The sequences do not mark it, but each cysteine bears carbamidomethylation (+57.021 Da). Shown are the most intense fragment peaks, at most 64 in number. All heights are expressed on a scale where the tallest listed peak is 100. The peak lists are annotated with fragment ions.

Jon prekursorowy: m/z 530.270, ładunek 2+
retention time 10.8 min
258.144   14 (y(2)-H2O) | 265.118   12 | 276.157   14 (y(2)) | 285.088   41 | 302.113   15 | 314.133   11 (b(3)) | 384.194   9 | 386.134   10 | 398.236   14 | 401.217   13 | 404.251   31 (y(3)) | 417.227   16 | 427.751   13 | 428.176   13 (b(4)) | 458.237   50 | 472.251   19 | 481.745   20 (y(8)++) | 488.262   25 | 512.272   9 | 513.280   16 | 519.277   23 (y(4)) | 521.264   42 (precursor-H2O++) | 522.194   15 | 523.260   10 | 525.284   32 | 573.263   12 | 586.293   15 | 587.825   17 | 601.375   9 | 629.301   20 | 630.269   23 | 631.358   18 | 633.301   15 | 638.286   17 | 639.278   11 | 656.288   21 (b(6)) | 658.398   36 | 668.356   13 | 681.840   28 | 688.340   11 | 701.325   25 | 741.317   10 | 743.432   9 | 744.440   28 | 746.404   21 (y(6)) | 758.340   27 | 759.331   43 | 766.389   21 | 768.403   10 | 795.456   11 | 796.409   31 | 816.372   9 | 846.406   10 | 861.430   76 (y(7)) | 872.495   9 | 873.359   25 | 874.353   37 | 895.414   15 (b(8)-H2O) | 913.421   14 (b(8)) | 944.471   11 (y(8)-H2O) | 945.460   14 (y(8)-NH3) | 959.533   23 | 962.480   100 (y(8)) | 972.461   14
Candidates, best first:
#1 PTDNLDKEK (99%)
Modifications: none
Elemental formula: C44H74N12O18
Share of listed intensity explained: 33%
Cleavages seen: 8 of 8
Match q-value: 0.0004
Protein match: Elongation factor Ts (tsf, Q1D1I0)
Residues: 115-123
Organism: Myxococcus xanthus
Precursor neutral mass: 1058.525 Da
Peptide ends: one end was not made by the enzyme
Order not fixed by the main ion series: none

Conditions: The sample derives from Myxococcus xanthus. The sample: material: cells; treatment: biotin 100 µM and cephalexin 35 µg/ml; time: 4 h; medium: 1% CTT liquid medium; extract: streptavidin enrichment of biotinylated proteins, on-bead tryptic digest. The proteins were cleaved with trypsin. The mass spectrometer used was Orbitrap Exploris 480, with HCD as the fragmentation method.